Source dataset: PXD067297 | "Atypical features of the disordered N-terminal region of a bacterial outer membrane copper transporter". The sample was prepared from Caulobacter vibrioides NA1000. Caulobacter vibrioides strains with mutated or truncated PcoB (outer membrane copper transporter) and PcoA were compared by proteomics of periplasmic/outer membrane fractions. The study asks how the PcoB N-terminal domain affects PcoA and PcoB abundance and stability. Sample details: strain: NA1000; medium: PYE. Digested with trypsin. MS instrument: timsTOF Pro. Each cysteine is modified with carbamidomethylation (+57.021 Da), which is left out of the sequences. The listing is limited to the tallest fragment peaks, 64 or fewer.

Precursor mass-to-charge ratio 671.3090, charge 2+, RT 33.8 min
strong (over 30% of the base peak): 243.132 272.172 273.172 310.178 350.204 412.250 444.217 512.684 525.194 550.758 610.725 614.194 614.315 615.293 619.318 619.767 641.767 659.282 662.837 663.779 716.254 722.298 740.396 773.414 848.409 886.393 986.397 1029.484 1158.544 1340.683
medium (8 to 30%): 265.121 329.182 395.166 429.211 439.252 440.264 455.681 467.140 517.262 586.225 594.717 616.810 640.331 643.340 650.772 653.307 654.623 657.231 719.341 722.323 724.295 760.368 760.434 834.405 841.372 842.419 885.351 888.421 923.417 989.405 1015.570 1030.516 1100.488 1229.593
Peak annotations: y2 = 272.172; y4 = 444.217; y6 = 722.298; y7 = 885.351; y8 = 986.397; b2 = 243.132; b4-H2O = 439.252; b7-CH4SO = 834.405
Peptide matches:
- ELLTYMM(+15.99)GDPR (prob. 0.50)
- ELLTYM(+15.99)MGDPR (prob. 0.40)
The fragments leave the site open.